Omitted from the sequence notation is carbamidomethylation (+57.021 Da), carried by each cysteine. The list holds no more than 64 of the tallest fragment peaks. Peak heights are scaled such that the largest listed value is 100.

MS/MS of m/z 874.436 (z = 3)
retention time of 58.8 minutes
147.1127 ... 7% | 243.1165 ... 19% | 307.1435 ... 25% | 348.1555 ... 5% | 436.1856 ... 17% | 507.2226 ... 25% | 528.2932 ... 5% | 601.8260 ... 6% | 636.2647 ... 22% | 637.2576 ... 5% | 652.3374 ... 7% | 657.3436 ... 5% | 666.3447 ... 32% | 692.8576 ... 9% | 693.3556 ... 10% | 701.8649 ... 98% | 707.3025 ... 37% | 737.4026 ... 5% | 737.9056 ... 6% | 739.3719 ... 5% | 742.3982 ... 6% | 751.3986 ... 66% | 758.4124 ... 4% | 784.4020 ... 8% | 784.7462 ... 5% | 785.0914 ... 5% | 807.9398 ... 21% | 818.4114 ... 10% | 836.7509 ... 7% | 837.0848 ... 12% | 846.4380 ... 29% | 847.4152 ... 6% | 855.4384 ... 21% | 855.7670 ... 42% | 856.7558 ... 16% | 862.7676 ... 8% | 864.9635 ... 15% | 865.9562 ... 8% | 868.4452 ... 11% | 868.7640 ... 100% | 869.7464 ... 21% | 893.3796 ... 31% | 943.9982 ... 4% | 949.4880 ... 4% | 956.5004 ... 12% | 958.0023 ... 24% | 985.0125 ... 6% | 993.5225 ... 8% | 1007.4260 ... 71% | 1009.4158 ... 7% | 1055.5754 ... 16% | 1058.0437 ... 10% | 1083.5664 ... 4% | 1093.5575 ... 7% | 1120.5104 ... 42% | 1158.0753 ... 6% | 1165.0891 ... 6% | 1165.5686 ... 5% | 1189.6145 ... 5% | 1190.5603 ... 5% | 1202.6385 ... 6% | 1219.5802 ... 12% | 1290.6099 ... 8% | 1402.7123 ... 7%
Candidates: {"EALNTKEAVVFEAVLNWAEAECK": 0.98}
Elemental formula: C116H181N29O38S; Calculated monoisotopic mass: 2620.2843 Da; Bond coverage: 14 of 22; Precursor neutral mass: 2620.286 Da; Residues whose order the peaks leave open: E1-V9
Identified fragments: 147.11 y1, 307.14 y2, 436.19 y3, 507.22 y4, 636.26 y5, 707.30 y6, 893.38 y7, 1007.43 y8, 1120.51 y9, 1219.58 y10, 1290.61 y11, 956.50 b9, 1055.58 b10, 528.29 b10²⁺, 1202.64 b11, 601.83 b11²⁺, 666.34 b12²⁺, 1402.71 b13, 701.86 b13²⁺, 751.40 b14²⁺, 807.94 b15²⁺, 864.96 b16²⁺, 958.00 b17²⁺, 993.52 b18²⁺, 1058.04 b19²⁺, 1093.56 b20²⁺, 1158.08 b21²⁺, 692.86 b13-H2O²⁺, 693.36 b13-NH3²⁺, 742.40 b14-H2O²⁺, 949.49 b17-NH3²⁺, 985.01 b18-NH3²⁺, 868.76 p-NH3³⁺, 348.16 internal FEA

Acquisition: Recorded for this sample: run type: standard. Precursor fragmentation: HCD. Sample: chemically synthesised peptides.